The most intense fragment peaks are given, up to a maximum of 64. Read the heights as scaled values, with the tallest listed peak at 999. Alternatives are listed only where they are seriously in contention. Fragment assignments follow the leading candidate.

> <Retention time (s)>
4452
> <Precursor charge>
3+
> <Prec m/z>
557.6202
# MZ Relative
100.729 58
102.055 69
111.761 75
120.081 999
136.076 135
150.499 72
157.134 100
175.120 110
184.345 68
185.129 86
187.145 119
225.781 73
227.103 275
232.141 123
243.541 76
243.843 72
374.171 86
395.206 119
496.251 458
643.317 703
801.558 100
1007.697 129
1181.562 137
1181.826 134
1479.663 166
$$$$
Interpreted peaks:
ion	m/z
immonium E	102.055
immonium F	120.081
immonium Y	136.076
a2+	157.134
y1+	175.120
b2+	185.129
internal PE	227.103
y2+	232.141
internal PEF	374.171
y3+	395.206
y4+	496.251
y5+	643.317
Peptide call: LAPEFLDELFTYGR - 0.90
Protein match: Urocanate hydratase (hutU, S5ZXF6)
Protein positions: 63-76
Stretches of unproven order: L1-A2, P3-L9

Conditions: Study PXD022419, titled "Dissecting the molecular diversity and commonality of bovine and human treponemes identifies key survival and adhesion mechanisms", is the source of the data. Conditions of this sample: organism: Treponema pedis; material: cell pellet. Digest: trypsin. Run on Q Exactive.